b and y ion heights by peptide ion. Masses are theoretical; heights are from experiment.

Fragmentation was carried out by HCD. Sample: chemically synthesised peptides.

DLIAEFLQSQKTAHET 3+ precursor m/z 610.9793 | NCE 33
1289.648 = 3 (y(11)); 1142.580 = 9 (y(10)); 1029.496 = 17 (y(9)); 901.437 = 30 (y(8)); 814.405 = 6 (y(7));
801.910 = 29 (y(14)²⁺); 745.368 = 86 (y(13)²⁺); 709.849 = 30 (y(12)²⁺); 686.347 = 23 (y(6)); 645.328 = 32 (y(11)²⁺);
571.794 = 22 (y(10)²⁺); 558.252 = 12 (y(5)); 542.282 = 2 (b(5)); 515.252 = 10 (y(9)²⁺); 457.204 = 6 (y(4));
451.222 = 4 (y(8)²⁺); 413.239 = 6 (b(4)); 386.167 = 21 (y(3)); 342.202 = 25 (b(3)); 229.118 = 100 (b(2));
120.066 = 3 (y(1))

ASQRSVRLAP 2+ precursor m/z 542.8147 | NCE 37
642.393 = 40 (y(6)); 629.337 = 6 (b(6)); 555.361 = 10 (y(5)); 530.268 = 4 (b(5)); 507.296 = 7 (y(9)²⁺);
485.283 = 43 (b(9)²⁺); 463.780 = 12 (y(8)²⁺); 456.293 = 5 (y(4)); 449.764 = 18 (b(8)²⁺); 443.236 = 11 (b(4));
399.751 = 8 (y(7)²⁺); 393.222 = 78 (b(7)²⁺); 187.108 = 36 (y(2)); 159.076 = 12 (b(2)); 116.071 = 100 (y(1))

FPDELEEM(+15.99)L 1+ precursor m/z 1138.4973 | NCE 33
1007.403 = 9 (b(8)); 991.429 = 10 (y(8)); 860.367 = 49 (b(7)); 731.325 = 60 (b(6)); 650.307 = 5 (y(5));
602.282 = 55 (b(5)); 489.198 = 100 (b(4)); 408.180 = 6 (y(3)); 360.155 = 43 (b(3)); 279.137 = 26 (y(2));
245.128 = 20 (b(2))

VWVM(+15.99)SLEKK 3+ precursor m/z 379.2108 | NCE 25
850.470 = 12 (y(7)); 751.402 = 46 (y(6)); 619.291 = 2 (b(5)); 604.366 = 36 (y(5)); 532.259 = 2 (b(4));
518.778 = 95 (y(8)²⁺); 517.334 = 4 (y(4)); 425.739 = 100 (y(7)²⁺); 404.250 = 11 (y(3)); 385.223 = 3 (b(3));
376.205 = 16 (y(6)²⁺); 302.687 = 1 (y(5)²⁺); 286.155 = 34 (b(2)); 275.208 = 18 (y(2)); 147.113 = 13 (y(1));
138.108 = 2 (y(2)²⁺)

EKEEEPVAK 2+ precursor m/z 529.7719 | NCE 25
912.431 = 16 (b(8)); 841.394 = 5 (b(7)); 801.399 = 100 (y(7)); 672.356 = 27 (y(6)); 645.273 = 5 (b(5));
543.314 = 22 (y(5)); 516.230 = 5 (b(4)); 465.251 = 37 (y(8)²⁺); 414.271 = 32 (y(4)); 387.187 = 15 (b(3));
258.145 = 7 (b(2)); 218.150 = 23 (y(2)); 147.113 = 15 (y(1))

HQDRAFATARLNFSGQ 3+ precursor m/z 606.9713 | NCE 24
1064.548 = 4 (y(10)); 993.511 = 3 (y(9)); 892.464 = 3 (y(8)); 841.424 = 55 (y(15)²⁺); 836.919 = 100 (b(15)²⁺);
826.395 = 3 (b(7)); 821.426 = 3 (y(7)); 808.408 = 73 (b(14)²⁺); 777.395 = 19 (y(14)²⁺); 764.892 = 38 (b(13)²⁺);
719.881 = 5 (y(13)²⁺); 691.358 = 19 (b(12)²⁺); 634.336 = 4 (b(11)²⁺); 577.794 = 7 (b(10)²⁺); 499.744 = 3 (b(9)²⁺);
464.225 = 7 (b(8)²⁺); 438.198 = 6 (y(4)); 413.701 = 12 (b(7)²⁺); 378.183 = 5 (b(6)²⁺); 304.649 = 2 (b(5)²⁺);
291.130 = 13 (y(3)); 266.125 = 7 (b(2)); 204.098 = 42 (y(2)); 147.076 = 59 (y(1))

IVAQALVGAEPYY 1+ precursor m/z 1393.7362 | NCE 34
823.504 = 1 (b(9)); 798.367 = 1 (y(7)); 752.466 = 3 (b(8)); 695.445 = 3 (b(7)); 596.377 = 21 (b(6));
571.240 = 1 (y(4)); 483.293 = 100 (b(5)); 442.197 = 33 (y(3)); 412.255 = 41 (b(4)); 345.145 = 22 (y(2));
284.197 = 47 (b(3)); 213.160 = 32 (b(2)); 182.081 = 1 (y(1))

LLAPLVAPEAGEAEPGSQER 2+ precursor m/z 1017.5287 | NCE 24
1736.845 = 8 (y(17)); 1526.708 = 12 (y(15)); 1427.640 = 48 (y(14)); 1361.731 = 5 (b(14)); 1356.603 = 100 (y(13));
1259.550 = 2 (y(12)); 1130.507 = 4 (y(11)); 1059.470 = 12 (y(10)); 1002.449 = 3 (y(9)); 975.587 = 3 (b(10));
873.406 = 9 (y(8)); 868.926 = 91 (y(17)²⁺); 802.369 = 5 (y(7)); 714.323 = 6 (y(14)²⁺); 678.805 = 8 (y(13)²⁺);
678.455 = 34 (b(7)); 673.326 = 34 (y(6)); 607.418 = 37 (b(6)); 508.349 = 12 (b(5)); 395.265 = 10 (b(4));
298.213 = 7 (b(3)); 227.175 = 2 (b(2)); 175.119 = 4 (y(1))